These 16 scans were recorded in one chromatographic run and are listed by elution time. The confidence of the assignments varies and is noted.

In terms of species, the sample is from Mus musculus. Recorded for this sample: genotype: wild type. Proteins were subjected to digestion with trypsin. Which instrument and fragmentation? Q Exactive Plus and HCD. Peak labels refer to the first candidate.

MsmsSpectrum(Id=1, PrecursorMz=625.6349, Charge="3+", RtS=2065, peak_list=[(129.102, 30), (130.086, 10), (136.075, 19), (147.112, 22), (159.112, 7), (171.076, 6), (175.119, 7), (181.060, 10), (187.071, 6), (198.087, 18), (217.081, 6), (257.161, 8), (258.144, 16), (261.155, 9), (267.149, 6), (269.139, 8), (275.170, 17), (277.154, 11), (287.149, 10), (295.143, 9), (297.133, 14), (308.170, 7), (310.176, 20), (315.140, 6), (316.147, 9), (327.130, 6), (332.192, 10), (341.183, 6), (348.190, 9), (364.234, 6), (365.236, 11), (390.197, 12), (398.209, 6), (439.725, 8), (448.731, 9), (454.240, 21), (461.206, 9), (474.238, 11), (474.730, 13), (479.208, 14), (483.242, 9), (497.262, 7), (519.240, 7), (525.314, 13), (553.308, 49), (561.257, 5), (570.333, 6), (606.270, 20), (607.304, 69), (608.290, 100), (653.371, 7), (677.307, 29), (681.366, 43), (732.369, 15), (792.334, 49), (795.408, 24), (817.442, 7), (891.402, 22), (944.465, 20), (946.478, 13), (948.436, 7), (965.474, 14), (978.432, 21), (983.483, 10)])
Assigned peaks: 129.10 y1-H2O; 130.09 y1-NH3; 147.11 y1; 187.07 internal DA; 217.08 internal SE; 257.16 y2-H2O; 258.14 y2-NH3; 275.17 y2; 277.15 b5(2+); 341.18 b6(2+); 390.20 y3; 398.21 b7(2+); 439.73 b8-H2O(2+); 448.73 b8(2+); 454.24 b4; 483.24 b9-H2O(2+); 519.24 y4; 525.31 a5; 553.31 b5; 606.27 y5; 653.37 a6; 677.31 y6; 681.37 b6; 792.33 y7; 795.41 b7; 891.40 y8; 965.47 b9-H2O; 978.43 y9; 983.48 b9
Peptide call: RPEAVQNTSVDASEDQK as its M+1 isotope 99%

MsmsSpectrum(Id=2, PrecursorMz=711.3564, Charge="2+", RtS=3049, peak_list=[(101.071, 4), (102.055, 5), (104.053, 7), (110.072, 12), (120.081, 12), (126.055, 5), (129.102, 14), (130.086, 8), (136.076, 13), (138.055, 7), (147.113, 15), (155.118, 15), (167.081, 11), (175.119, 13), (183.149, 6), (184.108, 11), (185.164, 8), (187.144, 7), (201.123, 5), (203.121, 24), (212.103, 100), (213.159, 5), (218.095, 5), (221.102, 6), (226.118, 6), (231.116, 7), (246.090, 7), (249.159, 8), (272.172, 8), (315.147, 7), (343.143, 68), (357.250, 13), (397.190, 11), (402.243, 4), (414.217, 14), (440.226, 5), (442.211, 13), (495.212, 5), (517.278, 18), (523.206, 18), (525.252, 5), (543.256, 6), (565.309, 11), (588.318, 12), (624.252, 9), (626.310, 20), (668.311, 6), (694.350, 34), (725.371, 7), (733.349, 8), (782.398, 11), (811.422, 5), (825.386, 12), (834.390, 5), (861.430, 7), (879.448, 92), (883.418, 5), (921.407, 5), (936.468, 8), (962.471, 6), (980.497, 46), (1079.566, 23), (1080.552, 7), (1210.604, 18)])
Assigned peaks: 104.05 imm M; 110.07 imm H; 129.10 y1-H2O; 130.09 y1-NH3; 147.11 y1; 184.11 a2; 201.12 internal VT; 203.12 internal MV-CO; 212.10 b2; 218.10 internal NM-CO; 231.12 internal MV; 246.09 internal NM; 315.15 a3; 343.14 b3; 357.25 y3; 414.22 a4; 440.23 y8(2+); 442.21 b4; 517.28 y4; 523.21 internal PGHAC(cam); 525.25 b5-H2O; 543.26 b5; 588.32 y5; 725.37 y6; 782.40 y7; 834.39 b8; 879.45 y8; 980.50 y9; 1079.57 y10; 1210.60 y11
Peptide call: PNMVTPGHAC(cam)PIK 99%

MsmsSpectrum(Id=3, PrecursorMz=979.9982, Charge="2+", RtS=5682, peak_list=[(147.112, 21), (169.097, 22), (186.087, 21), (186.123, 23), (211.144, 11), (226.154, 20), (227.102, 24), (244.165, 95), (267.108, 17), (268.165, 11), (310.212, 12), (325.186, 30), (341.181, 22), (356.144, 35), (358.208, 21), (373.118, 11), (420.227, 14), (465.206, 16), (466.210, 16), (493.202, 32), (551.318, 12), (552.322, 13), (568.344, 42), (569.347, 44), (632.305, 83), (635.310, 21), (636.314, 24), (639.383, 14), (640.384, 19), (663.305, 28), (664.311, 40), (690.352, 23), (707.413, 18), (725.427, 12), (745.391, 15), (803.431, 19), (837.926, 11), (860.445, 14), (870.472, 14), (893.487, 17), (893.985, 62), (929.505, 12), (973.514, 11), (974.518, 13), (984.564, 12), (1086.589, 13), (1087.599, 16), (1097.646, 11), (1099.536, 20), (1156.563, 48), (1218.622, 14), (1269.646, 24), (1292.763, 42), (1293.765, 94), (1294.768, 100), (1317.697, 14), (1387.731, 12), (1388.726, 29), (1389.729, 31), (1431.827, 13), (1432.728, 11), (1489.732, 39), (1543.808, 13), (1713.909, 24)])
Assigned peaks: 147.11 y1; 186.09 b2; 268.17 internal LGP; 373.12 internal PDC(cam); 420.23 y3; 632.31 y5; 690.35 b6; 745.39 y6; 803.43 b7; 837.93 y14(2+); 1099.54 y9; 1156.56 y10; 1269.65 y11; 1489.73 y13
Peptide call: ANVK(cam)GYLGPEQLPDC(cam)LK 75%

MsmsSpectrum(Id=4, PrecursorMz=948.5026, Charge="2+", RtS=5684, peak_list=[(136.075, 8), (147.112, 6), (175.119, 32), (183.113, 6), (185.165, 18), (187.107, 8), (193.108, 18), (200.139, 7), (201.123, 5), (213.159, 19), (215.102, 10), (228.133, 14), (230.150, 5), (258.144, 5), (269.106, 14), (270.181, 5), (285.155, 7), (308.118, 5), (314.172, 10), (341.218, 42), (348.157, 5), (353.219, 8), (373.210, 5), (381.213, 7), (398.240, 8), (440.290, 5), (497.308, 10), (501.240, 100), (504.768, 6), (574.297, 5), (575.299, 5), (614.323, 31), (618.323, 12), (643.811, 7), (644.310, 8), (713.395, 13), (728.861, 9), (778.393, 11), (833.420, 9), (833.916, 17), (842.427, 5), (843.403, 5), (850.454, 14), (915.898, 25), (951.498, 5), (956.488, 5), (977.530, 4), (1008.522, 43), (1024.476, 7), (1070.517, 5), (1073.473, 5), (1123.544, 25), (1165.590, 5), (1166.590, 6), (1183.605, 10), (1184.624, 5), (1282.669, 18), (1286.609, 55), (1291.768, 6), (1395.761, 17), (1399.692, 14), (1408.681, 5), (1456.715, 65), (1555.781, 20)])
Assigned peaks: 136.08 imm Y; 175.12 y1; 185.17 a2; 200.14 internal VQ-CO; 213.16 b2; 228.13 internal VQ; 270.18 internal VGI; 285.16 internal QVG; 341.22 b3; 398.24 internal QVGI; 440.29 b4; 497.31 b5; 501.24 y4; 504.77 y9(2+); 614.32 y5; 643.81 y11(2+); 644.31 y11(2+)+i; 713.40 y6; 728.86 y13(2+); 778.39 y14(2+); 833.42 y7-NH3; 833.92 y15-NH3(2+); 842.43 y15(2+); 850.45 y7; 951.50 y8; 1008.52 y9; 1123.54 y10; 1165.59 b11-H2O; 1166.59 b11-NH3; 1183.61 b11; 1282.67 b12; 1286.61 y11; 1395.76 b13; 1399.69 y12; 1456.72 y13; 1555.78 y14
Peptide call: LVQVGIYN(deam)GTHVIPNDR 99%

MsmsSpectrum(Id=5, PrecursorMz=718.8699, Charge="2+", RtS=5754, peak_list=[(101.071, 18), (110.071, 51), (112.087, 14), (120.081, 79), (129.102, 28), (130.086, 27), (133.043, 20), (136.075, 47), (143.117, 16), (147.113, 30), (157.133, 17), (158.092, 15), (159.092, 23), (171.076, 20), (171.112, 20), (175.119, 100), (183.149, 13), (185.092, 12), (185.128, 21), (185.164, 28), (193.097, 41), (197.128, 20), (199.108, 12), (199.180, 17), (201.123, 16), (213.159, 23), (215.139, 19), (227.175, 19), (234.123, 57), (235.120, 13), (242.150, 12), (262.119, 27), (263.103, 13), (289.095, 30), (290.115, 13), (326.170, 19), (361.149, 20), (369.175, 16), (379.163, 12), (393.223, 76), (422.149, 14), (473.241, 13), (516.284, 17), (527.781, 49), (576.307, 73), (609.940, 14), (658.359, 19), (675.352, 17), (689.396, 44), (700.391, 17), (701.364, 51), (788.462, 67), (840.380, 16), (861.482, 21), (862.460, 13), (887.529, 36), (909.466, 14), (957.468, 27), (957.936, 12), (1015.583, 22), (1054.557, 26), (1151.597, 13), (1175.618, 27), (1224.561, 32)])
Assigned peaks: 101.07 imm Q; 112.09 imm R-NH3; 120.08 imm F; 133.04 imm C(cam); 158.09 y1-NH3; 175.12 y1; 234.12 a2; 262.12 b2; 422.15 b3; 576.31 y5; 689.40 y6; 788.46 y7; 887.53 y8; 1015.58 y9; 1175.62 y10
Peptide call: (cam)-GFC(cam)QVVISSNLR 65%

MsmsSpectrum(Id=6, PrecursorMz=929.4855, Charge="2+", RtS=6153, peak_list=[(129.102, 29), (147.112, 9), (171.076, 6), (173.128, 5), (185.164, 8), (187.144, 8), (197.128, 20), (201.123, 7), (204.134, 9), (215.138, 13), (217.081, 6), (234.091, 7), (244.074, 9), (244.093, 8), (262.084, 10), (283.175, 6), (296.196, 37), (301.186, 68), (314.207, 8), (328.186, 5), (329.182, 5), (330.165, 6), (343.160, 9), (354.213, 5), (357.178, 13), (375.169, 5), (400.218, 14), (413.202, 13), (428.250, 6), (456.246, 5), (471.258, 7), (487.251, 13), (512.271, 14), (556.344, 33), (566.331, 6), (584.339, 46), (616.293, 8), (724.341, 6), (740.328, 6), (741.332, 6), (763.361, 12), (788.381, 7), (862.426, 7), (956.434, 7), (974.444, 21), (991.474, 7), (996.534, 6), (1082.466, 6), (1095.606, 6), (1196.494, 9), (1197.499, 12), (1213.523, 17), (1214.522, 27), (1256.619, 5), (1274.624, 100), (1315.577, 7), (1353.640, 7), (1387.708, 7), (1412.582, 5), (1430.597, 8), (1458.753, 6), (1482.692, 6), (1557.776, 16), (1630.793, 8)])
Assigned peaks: 129.10 y1-H2O; 147.11 y1; 204.13 y2; 244.09 internal GDA; 283.18 y3-H2O; 301.19 y3; 328.19 internal VEV; 343.16 internal VGDA; 357.18 internal GDAI; 400.22 b4; 413.20 y4-NH3; 471.26 b5; 487.25 y5; 512.27 internal PSVEV; 556.34 a6; 566.33 b6-H2O; 584.34 b6; 616.29 y6; 763.36 y7; 862.43 y8; 974.44 y9-NH3; 991.47 y9; 996.53 b10; 1095.61 b11; 1256.62 y12-H2O; 1274.62 y12; 1387.71 y13; 1458.75 y14; 1557.78 b15; 1630.79 y16
Peptide call: KVGDAIPSVEVFEGEPGK 99%

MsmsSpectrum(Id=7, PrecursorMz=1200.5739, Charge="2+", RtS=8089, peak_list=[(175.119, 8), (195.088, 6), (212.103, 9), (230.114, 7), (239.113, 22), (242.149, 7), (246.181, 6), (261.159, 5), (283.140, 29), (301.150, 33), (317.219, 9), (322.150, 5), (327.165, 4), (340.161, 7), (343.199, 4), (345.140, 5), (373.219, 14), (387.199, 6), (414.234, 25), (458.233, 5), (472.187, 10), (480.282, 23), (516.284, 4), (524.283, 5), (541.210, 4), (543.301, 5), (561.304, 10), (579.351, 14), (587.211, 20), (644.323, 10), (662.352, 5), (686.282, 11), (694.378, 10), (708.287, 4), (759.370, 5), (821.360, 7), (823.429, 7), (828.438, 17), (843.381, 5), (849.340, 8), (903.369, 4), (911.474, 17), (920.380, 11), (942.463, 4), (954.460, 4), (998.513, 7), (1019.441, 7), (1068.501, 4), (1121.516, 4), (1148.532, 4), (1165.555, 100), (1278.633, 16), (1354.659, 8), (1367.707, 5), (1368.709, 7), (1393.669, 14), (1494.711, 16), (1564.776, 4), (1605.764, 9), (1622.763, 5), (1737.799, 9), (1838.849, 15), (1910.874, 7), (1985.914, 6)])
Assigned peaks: 212.10 internal PN; 230.11 internal TQ; 242.15 internal QL; 246.18 y2; 261.16 internal LF; 283.14 b3-H2O; 301.15 b3; 317.22 y3; 343.20 internal TQL; 345.14 internal TN(deam)Q; 414.23 b4; 472.19 internal PNME; 480.28 y4; 561.30 b5; 579.35 y5; 587.21 internal PNMED; 662.35 b6; 686.28 internal PNMEDV; 694.38 y6; 759.37 b7-H2O; 954.46 y8; 1068.50 y9; 1121.52 b10; 1148.53 y10-NH3; 1165.56 y10; 1278.63 y11; 1393.67 y12; 1494.71 y13; 1622.76 y14; 1737.80 y15; 1838.85 y16; 1985.91 y17
Peptide call: ATQLFTN(deam)QTDIPNMEDVYAVK as its M+1 isotope 90%

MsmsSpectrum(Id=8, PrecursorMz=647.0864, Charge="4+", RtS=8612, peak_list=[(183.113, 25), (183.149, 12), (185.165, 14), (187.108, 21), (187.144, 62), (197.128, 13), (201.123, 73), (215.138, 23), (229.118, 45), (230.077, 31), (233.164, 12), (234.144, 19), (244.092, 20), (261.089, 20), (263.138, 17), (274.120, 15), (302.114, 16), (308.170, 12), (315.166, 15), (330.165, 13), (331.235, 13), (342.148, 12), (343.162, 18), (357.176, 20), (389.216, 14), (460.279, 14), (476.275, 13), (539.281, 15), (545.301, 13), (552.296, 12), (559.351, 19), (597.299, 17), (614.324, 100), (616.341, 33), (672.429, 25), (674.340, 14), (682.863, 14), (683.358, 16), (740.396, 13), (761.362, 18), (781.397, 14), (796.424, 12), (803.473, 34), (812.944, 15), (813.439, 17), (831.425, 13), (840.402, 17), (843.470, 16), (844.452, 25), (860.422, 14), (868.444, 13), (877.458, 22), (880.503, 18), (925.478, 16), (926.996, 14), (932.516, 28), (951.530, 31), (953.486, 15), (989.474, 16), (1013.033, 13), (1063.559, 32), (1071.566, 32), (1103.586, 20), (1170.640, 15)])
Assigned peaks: -
Peptide call: no reliable match

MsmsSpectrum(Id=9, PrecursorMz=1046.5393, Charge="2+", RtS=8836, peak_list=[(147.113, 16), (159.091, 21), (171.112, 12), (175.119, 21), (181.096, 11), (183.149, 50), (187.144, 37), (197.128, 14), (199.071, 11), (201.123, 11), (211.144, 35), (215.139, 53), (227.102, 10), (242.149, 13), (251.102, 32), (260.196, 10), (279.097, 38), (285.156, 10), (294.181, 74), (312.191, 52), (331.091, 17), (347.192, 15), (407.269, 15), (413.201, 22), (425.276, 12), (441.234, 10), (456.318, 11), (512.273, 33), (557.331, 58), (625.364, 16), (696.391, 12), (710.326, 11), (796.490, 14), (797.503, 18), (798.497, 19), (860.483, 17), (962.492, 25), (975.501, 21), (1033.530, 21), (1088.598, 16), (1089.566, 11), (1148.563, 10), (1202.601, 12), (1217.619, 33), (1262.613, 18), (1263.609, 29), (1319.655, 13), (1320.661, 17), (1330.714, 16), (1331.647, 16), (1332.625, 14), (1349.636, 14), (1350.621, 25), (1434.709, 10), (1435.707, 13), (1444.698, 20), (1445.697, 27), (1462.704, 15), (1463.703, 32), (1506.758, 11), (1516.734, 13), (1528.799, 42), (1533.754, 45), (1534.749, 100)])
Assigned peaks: 147.11 y1; 251.10 a2; 260.20 y2; 279.10 b2; 860.48 y7; 975.50 y8; 1088.60 y9; 1217.62 y10; 1330.71 y11; 1332.63 b12; 1528.80 y13
Peptide call: DYLGNPTIEIDTQLEELK as its M+1 isotope 85%

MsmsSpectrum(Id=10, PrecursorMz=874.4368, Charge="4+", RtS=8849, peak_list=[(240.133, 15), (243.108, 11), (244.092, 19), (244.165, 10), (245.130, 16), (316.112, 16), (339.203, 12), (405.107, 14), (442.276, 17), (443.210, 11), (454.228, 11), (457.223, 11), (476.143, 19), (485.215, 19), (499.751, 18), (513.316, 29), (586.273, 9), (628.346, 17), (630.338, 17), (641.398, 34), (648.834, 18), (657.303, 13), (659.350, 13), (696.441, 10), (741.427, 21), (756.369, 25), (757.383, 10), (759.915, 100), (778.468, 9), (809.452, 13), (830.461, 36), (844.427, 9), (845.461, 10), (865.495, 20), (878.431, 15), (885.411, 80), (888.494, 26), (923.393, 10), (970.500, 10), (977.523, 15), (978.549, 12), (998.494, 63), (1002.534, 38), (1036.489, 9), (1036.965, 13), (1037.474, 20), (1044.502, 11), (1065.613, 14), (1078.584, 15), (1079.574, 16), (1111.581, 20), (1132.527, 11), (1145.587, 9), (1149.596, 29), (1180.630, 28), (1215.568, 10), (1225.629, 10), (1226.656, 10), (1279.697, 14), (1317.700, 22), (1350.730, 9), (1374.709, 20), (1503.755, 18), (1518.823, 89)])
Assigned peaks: -
Peptide call: no reliable match

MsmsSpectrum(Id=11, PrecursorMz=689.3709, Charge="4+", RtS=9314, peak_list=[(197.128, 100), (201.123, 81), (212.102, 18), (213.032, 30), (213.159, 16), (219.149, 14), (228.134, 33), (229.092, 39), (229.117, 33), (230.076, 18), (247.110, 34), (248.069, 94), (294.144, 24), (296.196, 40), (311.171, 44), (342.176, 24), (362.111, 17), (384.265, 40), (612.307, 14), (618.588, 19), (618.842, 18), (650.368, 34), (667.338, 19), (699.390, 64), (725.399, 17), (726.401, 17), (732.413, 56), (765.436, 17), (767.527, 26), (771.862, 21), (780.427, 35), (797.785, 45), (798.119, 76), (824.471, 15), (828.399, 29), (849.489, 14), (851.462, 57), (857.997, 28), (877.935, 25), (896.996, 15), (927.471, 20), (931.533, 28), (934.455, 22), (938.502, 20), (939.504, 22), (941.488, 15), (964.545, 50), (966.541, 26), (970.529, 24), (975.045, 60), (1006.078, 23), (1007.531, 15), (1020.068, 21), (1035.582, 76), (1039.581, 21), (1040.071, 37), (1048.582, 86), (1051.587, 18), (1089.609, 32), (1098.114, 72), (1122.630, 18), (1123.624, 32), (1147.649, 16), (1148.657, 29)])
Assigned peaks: 248.07 b2; 296.20 internal PVV; 311.17 internal NPV; 362.11 b3; 384.27 y6(2+); 650.37 y15(3+); 699.39 y16(3+); 732.41 y17(3+); 765.44 y18(3+); 767.53 y6; 797.79 y19(3+); 798.12 y19(3+)+i; 849.49 y13-NH3(2+); 858.00 y13(2+); 931.53 y14(2+); 966.54 y15-NH3(2+); 975.05 y15(2+); 1039.58 y16-H2O(2+); 1040.07 y16-NH3(2+); 1048.58 y16(2+); 1089.61 y17-NH3(2+); 1098.11 y17(2+); 1147.65 y18(2+)
Peptide call: SC(cam)NPVVFSFYNYLRTHPLLIRR as its M+2 isotope 90%

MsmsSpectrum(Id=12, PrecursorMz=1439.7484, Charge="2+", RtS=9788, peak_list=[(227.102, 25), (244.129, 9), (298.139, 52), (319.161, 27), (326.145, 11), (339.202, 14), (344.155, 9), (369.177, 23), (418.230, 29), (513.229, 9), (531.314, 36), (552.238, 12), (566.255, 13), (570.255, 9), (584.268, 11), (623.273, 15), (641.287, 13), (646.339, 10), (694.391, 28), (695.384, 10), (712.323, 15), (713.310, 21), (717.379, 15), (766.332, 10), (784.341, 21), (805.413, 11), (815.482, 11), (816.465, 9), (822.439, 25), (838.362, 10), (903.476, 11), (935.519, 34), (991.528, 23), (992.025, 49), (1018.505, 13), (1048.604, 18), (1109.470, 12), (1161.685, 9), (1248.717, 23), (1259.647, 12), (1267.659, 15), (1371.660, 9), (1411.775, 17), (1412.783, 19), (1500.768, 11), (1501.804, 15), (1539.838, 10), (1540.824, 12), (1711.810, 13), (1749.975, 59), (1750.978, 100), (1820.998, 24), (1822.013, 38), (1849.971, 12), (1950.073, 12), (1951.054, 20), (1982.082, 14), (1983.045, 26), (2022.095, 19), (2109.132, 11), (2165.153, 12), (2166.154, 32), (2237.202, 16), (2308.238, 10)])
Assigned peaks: 244.13 y2-H2O; 298.14 internal APE; 319.16 y3; 326.15 b5-H2O; 339.20 internal PLQ; 344.16 b5; 369.18 internal APEA; 418.23 y4; 513.23 internal PEAAGS; 531.31 y5; 552.24 b7-H2O; 570.26 b7; 623.27 b8-H2O; 641.29 b8; 712.32 b9; 805.41 y7-NH3; 822.44 y7; 838.36 b11-H2O; 935.52 y8; 1048.60 y9; 1109.47 b14-H2O; 1161.69 y10; 1248.72 y11; 1411.78 y12; 1412.78 y12+i; 1539.84 y13; 1749.98 y15; 1750.98 y15+i; 1821.00 y16; 1822.01 y16+i; 1950.07 y17; 2165.15 y20; 2166.15 y20+i
Peptide call: AGGSAPEAAGSAEAPLQYSLLLQYLVGDK as its M+2 isotope 85%; else AGGSAPEAAGSAEAPLQ(deam)YSLLLQYLVGDK as its M+1 isotope 10%

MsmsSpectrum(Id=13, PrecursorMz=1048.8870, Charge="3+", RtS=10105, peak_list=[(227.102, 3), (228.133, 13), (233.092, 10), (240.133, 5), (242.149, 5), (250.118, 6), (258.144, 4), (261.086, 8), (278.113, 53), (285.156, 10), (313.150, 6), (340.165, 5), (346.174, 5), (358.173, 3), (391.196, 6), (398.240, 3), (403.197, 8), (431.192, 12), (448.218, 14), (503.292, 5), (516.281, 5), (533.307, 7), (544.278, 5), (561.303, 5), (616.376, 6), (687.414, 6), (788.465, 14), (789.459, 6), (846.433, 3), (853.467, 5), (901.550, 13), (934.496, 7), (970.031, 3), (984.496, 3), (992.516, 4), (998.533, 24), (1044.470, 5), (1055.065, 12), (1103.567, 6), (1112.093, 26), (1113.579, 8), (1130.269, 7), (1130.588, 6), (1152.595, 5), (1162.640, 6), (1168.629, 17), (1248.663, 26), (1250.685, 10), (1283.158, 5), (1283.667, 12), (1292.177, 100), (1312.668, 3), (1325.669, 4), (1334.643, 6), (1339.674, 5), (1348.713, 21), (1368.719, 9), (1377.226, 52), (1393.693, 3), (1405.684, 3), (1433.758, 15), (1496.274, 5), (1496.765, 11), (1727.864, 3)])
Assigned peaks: 228.13 internal NL; 240.13 internal GIS-H2O; 242.15 internal LQ; 250.12 a2; 258.14 internal GIS; 261.09 b2-NH3; 278.11 b2; 285.16 internal NLG; 391.20 b3; 398.24 internal NLGI; 431.19 b4-NH3; 448.22 b4; 503.29 y4; 533.31 a5; 544.28 b5-NH3; 561.30 b5; 616.38 y5; 687.41 y6; 788.47 y7; 901.55 y8; 934.50 y16(2+); 970.03 y17(2+); 998.53 y18(2+); 1055.07 y19(2+); 1103.57 y20-NH3(2+); 1112.09 y20(2+); 1130.59 b10-H2O; 1162.64 y10; 1168.63 y21(2+); 1248.66 y22(2+); 1283.16 y23-H2O(2+); 1283.67 y23-NH3(2+); 1292.18 y23(2+); 1312.67 b24-NH3(2+); 1348.71 y24(2+); 1368.72 y25-NH3(2+); 1377.23 y25(2+); 1433.76 y26(2+)
Peptide call: YNLGISC(cam)INLGAYREAVSNFLTALSLQR as its M+1 isotope 99%

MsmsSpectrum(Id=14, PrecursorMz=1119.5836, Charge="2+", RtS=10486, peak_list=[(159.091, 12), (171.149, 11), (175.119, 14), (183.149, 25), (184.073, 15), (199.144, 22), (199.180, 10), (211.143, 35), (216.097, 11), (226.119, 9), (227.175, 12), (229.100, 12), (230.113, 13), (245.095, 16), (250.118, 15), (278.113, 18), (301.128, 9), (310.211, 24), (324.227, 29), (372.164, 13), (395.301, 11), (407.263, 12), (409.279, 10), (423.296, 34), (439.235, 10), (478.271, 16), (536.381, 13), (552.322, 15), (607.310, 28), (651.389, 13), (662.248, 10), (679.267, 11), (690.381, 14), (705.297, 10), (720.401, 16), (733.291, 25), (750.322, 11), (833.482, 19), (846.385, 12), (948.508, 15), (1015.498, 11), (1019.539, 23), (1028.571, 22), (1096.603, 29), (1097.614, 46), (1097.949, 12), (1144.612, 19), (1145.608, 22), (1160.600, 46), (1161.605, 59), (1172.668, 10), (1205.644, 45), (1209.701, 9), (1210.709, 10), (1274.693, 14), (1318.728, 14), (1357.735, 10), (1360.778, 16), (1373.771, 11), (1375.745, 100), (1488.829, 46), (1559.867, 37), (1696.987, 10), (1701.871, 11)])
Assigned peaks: -
Peptide call: not identified

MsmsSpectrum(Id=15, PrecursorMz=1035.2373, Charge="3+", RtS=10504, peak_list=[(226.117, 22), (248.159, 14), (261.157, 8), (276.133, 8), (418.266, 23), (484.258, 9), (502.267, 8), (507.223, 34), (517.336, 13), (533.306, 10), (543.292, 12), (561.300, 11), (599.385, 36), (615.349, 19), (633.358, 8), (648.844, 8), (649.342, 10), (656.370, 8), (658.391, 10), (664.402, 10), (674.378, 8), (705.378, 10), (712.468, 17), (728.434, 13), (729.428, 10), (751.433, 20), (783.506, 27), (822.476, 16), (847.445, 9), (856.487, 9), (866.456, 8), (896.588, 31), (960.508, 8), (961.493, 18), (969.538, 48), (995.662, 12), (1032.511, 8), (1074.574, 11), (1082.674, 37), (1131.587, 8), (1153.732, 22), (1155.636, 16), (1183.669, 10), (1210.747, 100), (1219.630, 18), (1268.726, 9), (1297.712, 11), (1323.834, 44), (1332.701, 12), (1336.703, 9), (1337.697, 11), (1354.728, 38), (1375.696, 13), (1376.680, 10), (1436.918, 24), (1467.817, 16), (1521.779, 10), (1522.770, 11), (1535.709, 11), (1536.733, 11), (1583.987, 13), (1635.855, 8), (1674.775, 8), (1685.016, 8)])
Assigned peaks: 226.12 b3-H2O; 248.16 y2; 276.13 internal AFG; 418.27 y4; 517.34 y5; 533.31 y10-NH3(2+); 543.29 b6-H2O; 561.30 b6; 656.37 b7-H2O; 664.40 y6; 674.38 b7; 751.43 y7; 822.48 y8; 866.46 b17-NH3(2+); 960.51 b19(2+); 969.54 y9; 1183.67 y11; 1297.71 y12; 1337.70 y13-NH3; 1354.73 y13; 1467.82 y14; 1522.77 b15; 1635.86 b16
Peptide call: ATAFGILN(deam)GLC(cam)KFGAILGNTIFASFVGITK as its M+1 isotope 75%; else ATAFGILNGLC(cam)KFGAILGNTIFASFVGITK as its M+2 isotope 10%

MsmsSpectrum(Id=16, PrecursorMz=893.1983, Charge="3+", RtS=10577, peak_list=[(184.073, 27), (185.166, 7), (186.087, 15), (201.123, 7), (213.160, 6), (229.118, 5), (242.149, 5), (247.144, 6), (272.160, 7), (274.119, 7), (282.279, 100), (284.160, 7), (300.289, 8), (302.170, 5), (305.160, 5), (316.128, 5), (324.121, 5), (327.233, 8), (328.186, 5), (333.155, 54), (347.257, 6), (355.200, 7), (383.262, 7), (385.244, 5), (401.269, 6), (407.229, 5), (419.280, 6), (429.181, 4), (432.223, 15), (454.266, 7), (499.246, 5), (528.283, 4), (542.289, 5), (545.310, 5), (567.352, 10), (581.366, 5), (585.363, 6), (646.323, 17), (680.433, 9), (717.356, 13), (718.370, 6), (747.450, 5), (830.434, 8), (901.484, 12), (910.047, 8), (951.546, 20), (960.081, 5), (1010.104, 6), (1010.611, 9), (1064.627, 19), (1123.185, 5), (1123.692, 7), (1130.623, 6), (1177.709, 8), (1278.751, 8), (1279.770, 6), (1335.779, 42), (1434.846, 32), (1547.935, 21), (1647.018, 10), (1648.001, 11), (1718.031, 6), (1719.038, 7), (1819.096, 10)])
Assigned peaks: 185.17 internal VL-CO; 186.09 b2; 201.12 internal TV; 213.16 internal VL; 247.14 internal FV; 272.16 internal VTA; 284.16 internal TVT-H2O; 302.17 internal TVT; 305.16 a3; 316.13 b3-NH3; 333.16 b3; 385.24 internal TAVI; 407.23 y3; 432.22 b4; 528.28 b5-NH3; 545.31 b5; 747.45 y6; 910.05 y17(2+); 951.55 y8; 1010.10 y19(2+); 1010.61 y19(2+)+i; 1064.63 y9; 1123.19 y21(2+); 1123.69 y21(2+)+i; 1177.71 y10; 1278.75 y11; 1335.78 y12; 1434.85 y13; 1547.94 y14; 1647.02 y15; 1718.03 y16; 1719.04 y16+i; 1819.10 y17
Peptide call: NAFVLLTVTAVIVGTILGFALRPYK as its M+1 isotope 99%